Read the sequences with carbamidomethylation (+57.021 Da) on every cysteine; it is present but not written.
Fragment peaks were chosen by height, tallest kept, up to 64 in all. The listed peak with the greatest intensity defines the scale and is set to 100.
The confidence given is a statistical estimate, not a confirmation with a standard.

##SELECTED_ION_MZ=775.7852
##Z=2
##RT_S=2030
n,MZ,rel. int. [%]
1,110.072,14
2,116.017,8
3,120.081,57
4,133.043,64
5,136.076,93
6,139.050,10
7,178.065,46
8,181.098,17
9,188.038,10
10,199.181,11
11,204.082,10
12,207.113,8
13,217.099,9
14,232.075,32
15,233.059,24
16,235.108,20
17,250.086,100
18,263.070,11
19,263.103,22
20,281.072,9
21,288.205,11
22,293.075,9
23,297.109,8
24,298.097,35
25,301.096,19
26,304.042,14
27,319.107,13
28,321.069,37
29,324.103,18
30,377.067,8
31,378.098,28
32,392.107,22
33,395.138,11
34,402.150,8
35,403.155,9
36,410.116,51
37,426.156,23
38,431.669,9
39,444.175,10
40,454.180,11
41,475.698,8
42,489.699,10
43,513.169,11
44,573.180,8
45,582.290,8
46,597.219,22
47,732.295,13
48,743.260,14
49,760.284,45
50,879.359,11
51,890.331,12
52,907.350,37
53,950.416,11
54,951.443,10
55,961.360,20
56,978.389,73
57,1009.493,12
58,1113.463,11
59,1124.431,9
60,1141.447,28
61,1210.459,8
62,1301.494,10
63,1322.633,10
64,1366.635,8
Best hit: CHQGNYFAYCCA
How sure: near certain, 99%
Mods: only the fixed ones
Chemical formula: C65H87N19O20S3
Monoisotopic mass: 1549.5537 Da
Precursor error: +1.4 ppm
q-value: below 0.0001
Precursor neutral mass: 1549.556 Da
Stretches of unproven order: C1-H2, G4-N5, C11-A12
Assigned peaks: 110.072 Imm-H, 120.081 Imm-F, 133.043 a1, 136.076 Imm-Y, 207.113 internal AY-CO, 232.075 y2-H2O, 235.108 internal AY, 250.086 y2, 293.075 internal CC-CO, 298.097 b2, 321.069 internal CC, 324.103 internal YC, 392.107 y3-H2O, 395.138 internal AYC, 410.116 y3, 426.156 b3, 454.180 b7 2+, 489.699 b8 2+, 573.180 y4, 597.219 b5, 743.260 b6-NH3, 760.284 b6, 879.359 a7, 890.331 b7-NH3, 907.350 b7, 961.360 b8-NH3, 978.389 b8, 1113.463 a9, 1124.431 b9-NH3, 1141.447 b9, 1301.494 b10

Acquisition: Protease: trypsin. Method used for fragmentation: HCD.